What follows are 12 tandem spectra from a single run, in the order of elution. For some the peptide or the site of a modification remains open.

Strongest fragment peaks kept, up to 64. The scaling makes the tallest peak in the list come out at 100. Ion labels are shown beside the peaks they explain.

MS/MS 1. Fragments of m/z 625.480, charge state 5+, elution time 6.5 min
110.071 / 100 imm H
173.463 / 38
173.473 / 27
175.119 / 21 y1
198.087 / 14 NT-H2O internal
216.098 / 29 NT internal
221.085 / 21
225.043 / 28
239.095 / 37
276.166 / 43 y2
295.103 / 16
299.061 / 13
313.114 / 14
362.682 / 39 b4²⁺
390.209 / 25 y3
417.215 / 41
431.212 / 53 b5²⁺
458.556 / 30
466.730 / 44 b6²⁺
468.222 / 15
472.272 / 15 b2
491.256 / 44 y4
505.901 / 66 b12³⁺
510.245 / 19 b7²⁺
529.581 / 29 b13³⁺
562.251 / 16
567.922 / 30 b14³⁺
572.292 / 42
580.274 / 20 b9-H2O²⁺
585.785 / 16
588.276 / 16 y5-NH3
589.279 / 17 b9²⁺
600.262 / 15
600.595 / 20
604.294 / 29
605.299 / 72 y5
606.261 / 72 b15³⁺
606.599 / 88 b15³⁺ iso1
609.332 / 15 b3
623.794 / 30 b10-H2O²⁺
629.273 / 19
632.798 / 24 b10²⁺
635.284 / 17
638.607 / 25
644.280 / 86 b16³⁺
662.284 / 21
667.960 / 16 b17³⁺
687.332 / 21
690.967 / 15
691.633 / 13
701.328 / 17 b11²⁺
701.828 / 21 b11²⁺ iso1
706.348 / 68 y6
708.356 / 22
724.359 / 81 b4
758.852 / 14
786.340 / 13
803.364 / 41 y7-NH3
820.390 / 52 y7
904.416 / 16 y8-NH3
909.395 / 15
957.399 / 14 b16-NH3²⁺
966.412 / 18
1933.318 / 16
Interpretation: [TMT6plex]-QNHDHASGTSHNADDNASNTNTNTNTR
Probability: 99%
Close rivals: none in contention
Mods: a TMT 6/10/11-plex tag on the N-terminus
Intensity explained: 67%
Species: Chaetomium thermophilum
Precursor neutral mass: 3122.364 Da

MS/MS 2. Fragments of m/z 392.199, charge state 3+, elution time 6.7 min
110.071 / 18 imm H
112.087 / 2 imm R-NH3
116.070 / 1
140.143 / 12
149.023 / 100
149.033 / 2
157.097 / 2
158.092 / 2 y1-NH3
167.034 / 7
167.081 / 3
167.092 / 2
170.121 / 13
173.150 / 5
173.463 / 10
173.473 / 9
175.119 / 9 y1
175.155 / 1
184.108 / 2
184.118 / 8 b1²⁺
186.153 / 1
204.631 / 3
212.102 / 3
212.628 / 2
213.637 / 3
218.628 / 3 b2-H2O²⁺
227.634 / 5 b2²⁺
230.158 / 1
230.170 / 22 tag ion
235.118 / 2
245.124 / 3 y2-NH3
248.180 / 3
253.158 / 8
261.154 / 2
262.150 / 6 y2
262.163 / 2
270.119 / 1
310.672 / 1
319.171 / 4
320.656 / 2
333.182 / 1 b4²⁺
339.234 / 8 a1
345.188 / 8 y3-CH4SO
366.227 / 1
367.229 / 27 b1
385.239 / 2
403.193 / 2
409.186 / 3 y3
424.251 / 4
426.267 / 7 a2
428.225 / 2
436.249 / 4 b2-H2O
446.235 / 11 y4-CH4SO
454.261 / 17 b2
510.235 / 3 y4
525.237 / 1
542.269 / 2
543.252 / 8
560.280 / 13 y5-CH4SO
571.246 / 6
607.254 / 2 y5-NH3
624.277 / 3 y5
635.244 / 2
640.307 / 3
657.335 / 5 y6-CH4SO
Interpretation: [TMT6plex]-HSPNTM[Oxidation]SR
Probability: 99%
Close rivals: none in contention
Mods: a TMT 6/10/11-plex tag on the N-terminus and oxidation on M6
Intensity explained: 44%
Species: Chaetomium thermophilum
Precursor neutral mass: 1173.575 Da

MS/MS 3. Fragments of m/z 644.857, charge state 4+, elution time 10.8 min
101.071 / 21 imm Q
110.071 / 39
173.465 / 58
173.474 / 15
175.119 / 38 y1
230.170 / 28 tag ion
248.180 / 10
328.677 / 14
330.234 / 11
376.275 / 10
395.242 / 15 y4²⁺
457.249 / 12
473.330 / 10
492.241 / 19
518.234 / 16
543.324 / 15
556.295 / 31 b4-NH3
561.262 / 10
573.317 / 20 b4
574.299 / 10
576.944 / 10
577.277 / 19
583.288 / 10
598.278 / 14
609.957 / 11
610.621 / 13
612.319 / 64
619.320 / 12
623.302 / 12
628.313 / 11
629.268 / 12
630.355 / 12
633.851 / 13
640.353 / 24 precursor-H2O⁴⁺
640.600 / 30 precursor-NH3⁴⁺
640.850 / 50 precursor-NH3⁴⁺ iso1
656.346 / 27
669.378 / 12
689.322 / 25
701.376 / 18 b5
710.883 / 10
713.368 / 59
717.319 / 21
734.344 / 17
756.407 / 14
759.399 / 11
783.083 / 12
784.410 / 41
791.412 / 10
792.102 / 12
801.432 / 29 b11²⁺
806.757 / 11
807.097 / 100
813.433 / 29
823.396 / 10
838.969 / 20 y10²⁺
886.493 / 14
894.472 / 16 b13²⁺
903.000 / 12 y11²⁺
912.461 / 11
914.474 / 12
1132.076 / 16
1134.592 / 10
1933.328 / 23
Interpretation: [TMT6plex]-TGQGQAQEQSK[TMT6plex]GEEQK[TMT6plex]R
Probability: 90%
Close rivals: none in contention
Mods: a TMT 6/10/11-plex tag on the N-terminus, a TMT 6/10/11-plex tag on K11 and a TMT 6/10/11-plex tag on K16
Intensity explained: 27%
Species: Chaetomium thermophilum
Precursor neutral mass: 2575.399 Da

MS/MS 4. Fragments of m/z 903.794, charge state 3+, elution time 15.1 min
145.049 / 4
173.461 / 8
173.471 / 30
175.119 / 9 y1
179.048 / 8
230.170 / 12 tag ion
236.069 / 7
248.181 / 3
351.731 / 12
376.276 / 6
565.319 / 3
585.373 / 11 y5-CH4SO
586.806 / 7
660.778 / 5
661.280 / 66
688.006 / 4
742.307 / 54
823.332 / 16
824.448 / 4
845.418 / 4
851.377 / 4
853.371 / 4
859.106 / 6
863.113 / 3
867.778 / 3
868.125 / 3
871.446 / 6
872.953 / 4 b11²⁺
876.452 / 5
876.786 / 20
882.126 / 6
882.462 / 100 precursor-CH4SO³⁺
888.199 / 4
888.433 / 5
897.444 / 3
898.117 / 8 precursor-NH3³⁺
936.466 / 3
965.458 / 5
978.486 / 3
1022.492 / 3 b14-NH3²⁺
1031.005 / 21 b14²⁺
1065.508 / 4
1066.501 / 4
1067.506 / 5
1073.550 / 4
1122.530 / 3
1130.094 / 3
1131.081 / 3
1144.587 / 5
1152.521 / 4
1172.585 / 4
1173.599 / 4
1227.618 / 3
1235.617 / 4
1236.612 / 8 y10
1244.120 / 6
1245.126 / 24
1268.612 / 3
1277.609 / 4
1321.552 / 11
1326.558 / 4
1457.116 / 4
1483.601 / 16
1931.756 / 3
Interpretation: [TMT6plex]-K[TMT6plex]QEQGQNSDRDSNDILM[Oxidation]TR
Probability: 60%
Close rivals: another sequence or form (40%)
Precursor neutral mass: 2708.360 Da

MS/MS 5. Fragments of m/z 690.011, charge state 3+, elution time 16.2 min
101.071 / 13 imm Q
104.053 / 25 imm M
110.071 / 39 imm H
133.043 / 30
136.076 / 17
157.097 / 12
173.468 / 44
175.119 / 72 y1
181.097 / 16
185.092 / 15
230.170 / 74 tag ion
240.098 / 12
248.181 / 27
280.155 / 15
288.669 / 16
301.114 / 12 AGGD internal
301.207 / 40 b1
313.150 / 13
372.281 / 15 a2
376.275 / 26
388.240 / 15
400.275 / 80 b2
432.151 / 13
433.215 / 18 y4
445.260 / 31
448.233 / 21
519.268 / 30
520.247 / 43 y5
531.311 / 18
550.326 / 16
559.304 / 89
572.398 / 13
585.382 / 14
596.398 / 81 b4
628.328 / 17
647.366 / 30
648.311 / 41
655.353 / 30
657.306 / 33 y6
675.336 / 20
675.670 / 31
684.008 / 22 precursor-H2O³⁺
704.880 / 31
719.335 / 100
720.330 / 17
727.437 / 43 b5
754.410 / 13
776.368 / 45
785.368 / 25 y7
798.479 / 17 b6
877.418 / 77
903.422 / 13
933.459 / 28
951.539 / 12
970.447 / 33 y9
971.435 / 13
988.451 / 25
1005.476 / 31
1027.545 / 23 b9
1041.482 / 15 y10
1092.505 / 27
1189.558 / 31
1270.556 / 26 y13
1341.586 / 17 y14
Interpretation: [TMT6plex]-AVPVMAGGDAGQQHSSGNR
Probability: 99%
Close rivals: none in contention
Mods: a TMT 6/10/11-plex tag on the N-terminus
Intensity explained: 40%
Species: Chaetomium thermophilum
Precursor neutral mass: 2067.011 Da

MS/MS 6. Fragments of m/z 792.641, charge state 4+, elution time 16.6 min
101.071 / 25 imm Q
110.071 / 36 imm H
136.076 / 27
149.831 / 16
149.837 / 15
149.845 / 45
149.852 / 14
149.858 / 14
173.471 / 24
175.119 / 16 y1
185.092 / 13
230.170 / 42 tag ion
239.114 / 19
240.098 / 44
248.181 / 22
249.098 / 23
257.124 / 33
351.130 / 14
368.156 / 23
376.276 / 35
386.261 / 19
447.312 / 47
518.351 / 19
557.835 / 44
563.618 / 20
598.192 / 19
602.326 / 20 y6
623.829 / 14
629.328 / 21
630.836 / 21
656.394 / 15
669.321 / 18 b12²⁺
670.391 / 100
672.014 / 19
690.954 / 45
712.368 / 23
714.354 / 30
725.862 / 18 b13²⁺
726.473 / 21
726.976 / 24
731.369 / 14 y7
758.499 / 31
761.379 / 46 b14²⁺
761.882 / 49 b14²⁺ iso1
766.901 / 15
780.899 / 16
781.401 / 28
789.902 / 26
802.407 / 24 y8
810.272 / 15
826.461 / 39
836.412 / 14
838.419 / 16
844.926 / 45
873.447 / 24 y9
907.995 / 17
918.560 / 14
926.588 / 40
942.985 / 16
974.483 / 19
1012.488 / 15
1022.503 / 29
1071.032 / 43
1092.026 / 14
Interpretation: [TMT6plex]-APSNPSGTGHSDLAPSSATTTQAAESPATAR
Probability: 90%
Close rivals: none in contention
Mods: a TMT 6/10/11-plex tag on the N-terminus
Intensity explained: 20%
Species: Chaetomium thermophilum
Precursor neutral mass: 3166.535 Da

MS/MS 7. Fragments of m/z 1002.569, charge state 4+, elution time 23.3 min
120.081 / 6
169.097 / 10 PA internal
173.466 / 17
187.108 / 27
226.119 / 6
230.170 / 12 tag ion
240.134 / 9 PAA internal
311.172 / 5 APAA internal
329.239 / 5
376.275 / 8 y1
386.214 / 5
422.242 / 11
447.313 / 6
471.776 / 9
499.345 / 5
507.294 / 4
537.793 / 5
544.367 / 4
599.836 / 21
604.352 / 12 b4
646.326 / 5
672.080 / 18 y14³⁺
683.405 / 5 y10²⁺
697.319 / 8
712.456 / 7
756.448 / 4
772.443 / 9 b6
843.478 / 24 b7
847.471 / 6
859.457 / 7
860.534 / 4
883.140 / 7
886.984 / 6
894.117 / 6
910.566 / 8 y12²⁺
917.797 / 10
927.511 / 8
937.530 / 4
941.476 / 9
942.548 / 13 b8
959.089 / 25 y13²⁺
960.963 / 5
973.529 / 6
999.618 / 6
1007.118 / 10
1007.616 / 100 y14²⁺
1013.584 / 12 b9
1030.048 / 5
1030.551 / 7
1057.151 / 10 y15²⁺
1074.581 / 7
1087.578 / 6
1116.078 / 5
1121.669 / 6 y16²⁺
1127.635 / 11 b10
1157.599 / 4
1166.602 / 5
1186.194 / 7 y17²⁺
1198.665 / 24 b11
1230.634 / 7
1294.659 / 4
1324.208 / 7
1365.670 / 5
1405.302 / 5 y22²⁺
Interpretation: [TMT6plex]-TATTPAAVANAPAAAQEEVPPPK[TMT6plex]PPRPLTEAQK[TMT6plex]
Probability: 90%
Close rivals: none in contention
Mods: a TMT 6/10/11-plex tag on the N-terminus, a TMT 6/10/11-plex tag on K23 and a TMT 6/10/11-plex tag on K33
Intensity explained: 52%
Species: Chaetomium thermophilum
Precursor neutral mass: 4006.247 Da

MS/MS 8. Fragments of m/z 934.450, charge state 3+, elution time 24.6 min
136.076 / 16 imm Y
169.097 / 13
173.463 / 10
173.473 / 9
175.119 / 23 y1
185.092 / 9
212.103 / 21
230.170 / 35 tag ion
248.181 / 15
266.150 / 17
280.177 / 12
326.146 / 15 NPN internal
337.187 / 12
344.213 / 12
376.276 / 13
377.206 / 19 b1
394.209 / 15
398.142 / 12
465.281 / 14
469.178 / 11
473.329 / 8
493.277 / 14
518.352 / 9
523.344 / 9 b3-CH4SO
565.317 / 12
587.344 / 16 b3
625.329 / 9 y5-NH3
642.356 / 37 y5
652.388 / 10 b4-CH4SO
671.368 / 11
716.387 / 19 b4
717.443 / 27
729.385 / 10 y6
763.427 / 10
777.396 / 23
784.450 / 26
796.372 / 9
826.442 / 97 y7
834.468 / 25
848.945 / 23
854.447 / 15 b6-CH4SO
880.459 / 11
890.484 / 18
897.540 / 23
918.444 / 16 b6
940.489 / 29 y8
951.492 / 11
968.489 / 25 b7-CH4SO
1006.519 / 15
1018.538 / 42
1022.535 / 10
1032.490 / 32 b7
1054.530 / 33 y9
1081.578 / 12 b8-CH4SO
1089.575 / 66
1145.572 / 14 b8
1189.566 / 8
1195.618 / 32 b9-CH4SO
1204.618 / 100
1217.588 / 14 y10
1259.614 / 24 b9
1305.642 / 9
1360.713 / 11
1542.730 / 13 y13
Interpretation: [TMT6plex]-M[Oxidation]PIESDNLNPNNYNNPSPEQLR
Probability: 99%
Close rivals: none in contention
Mods: a TMT 6/10/11-plex tag on the N-terminus and oxidation on M1
Intensity explained: 44%
Species: Chaetomium thermophilum
Precursor neutral mass: 2800.328 Da

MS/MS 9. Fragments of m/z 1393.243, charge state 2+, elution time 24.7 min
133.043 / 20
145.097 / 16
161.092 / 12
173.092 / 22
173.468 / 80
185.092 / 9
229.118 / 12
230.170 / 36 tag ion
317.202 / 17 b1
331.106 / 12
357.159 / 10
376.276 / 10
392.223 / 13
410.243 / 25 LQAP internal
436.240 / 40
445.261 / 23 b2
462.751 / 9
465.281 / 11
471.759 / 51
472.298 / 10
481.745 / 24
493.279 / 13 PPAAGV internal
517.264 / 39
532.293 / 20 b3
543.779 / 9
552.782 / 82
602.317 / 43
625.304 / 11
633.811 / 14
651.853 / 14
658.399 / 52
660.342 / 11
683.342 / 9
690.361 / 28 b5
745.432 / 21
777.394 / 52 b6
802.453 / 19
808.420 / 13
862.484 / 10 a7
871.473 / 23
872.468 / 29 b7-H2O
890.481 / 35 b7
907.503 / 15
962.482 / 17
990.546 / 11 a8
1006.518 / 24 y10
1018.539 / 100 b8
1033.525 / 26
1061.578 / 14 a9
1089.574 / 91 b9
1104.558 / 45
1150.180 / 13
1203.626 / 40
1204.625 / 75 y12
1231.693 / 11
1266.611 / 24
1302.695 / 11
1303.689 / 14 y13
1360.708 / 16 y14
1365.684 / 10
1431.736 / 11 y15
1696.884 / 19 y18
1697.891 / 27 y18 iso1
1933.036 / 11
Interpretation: [TMT6plex]-SQSASSLQAPPAAGVPTPLTSSTGSTR
Probability: 90%
Close rivals: none in contention
Mods: a TMT 6/10/11-plex tag on the N-terminus
Intensity explained: 42%
Species: Chaetomium thermophilum
Precursor neutral mass: 2784.471 Da

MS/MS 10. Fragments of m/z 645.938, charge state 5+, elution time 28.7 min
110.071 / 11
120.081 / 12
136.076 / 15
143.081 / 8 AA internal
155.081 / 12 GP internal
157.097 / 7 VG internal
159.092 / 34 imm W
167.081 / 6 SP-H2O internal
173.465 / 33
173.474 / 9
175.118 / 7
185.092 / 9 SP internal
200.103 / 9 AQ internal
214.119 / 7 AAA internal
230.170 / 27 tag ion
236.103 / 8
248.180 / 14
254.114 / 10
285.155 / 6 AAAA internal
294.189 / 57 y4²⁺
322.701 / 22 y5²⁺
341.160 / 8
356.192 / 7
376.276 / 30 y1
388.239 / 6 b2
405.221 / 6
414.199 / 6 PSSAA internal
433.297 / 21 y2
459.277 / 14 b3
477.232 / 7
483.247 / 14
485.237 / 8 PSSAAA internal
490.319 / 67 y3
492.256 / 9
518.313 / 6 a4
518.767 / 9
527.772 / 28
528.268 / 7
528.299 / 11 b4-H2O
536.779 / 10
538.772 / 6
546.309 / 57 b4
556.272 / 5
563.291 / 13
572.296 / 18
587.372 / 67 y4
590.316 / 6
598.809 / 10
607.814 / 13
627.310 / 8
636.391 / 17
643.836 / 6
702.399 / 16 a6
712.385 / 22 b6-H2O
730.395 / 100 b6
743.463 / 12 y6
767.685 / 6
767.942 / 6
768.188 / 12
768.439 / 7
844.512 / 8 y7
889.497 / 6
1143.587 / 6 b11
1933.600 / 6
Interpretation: [TMT6plex]-GTASPSPSSAAAAAAAQANQGGAWATVGPGGK[TMT6plex]
Probability: 90%
Close rivals: none in contention
Mods: a TMT 6/10/11-plex tag on the N-terminus and a TMT 6/10/11-plex tag on K32
Intensity explained: 64%
Species: Chaetomium thermophilum
Precursor neutral mass: 3224.654 Da

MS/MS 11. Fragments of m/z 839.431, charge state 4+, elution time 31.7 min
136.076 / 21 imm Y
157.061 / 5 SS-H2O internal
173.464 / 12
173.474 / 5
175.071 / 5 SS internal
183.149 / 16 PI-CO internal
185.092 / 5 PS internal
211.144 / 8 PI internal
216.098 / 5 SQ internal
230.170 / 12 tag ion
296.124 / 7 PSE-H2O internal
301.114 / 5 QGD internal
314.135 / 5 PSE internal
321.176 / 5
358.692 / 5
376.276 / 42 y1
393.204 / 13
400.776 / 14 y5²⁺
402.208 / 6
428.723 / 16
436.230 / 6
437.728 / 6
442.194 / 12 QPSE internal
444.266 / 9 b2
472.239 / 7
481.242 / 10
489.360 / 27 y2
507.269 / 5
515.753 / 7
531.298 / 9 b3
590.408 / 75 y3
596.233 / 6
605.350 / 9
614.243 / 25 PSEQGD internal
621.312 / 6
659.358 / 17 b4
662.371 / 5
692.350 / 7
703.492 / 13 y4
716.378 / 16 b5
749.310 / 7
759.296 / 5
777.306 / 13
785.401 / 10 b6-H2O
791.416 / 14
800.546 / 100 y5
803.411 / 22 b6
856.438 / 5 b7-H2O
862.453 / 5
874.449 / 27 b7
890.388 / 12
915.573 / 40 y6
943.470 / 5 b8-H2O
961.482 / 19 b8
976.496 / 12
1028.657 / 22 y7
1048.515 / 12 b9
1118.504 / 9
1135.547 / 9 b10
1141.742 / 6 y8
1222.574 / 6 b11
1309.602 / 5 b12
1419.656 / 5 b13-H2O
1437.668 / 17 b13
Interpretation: [TMT6plex]-DVSQGSASSSSSQPSEQGDYIIDPITLK[TMT6plex]
Probability: 99%
Close rivals: none in contention
Mods: a TMT 6/10/11-plex tag on the N-terminus and a TMT 6/10/11-plex tag on K28
Intensity explained: 76%
Species: Chaetomium thermophilum
Precursor neutral mass: 3353.695 Da

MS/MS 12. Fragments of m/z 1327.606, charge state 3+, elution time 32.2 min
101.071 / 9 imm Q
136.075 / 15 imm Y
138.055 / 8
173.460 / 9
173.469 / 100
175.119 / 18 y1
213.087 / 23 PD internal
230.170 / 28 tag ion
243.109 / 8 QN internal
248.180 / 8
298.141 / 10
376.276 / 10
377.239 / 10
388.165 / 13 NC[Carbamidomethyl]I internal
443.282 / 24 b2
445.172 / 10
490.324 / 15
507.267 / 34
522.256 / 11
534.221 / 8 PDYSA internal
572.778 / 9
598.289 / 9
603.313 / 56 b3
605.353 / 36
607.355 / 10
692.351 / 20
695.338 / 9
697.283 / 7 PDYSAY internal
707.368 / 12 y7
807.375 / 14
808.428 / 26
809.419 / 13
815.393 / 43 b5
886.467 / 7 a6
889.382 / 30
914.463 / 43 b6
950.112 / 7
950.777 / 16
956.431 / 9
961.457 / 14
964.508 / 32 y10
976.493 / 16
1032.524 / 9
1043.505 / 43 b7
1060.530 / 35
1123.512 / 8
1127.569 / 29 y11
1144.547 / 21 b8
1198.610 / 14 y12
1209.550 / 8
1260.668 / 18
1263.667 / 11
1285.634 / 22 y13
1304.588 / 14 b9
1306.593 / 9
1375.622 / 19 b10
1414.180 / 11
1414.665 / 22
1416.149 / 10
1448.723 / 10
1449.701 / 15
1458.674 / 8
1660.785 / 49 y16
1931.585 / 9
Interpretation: [TMT6plex]-NVC[Carbamidomethyl]PDVETC[Carbamidomethyl]AQNC[Carbamidomethyl]IMEGIPDYSAYGVTTSGSSLR
Probability: 99%
Close rivals: none in contention
Mods: a TMT 6/10/11-plex tag on the N-terminus, carbamidomethylation on C3, carbamidomethylation on C9 and carbamidomethylation on C13
Intensity explained: 46%
Species: Chaetomium thermophilum
Precursor neutral mass: 3979.796 Da

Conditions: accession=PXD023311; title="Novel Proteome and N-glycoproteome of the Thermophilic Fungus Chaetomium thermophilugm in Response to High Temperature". The sample was prepared from Thermochaetoides thermophila. Conditions of this sample: strain: CGMCC 3.17990; material: mycelium; medium: CCM medium; time: 3 days growth; temperature: 30, 50 and 55 °C mixed in one TMT set; fraction: 4. Protein digestion was performed with trypsin. Recorded with HCD fragmentation (instrument: Q Exactive Plus).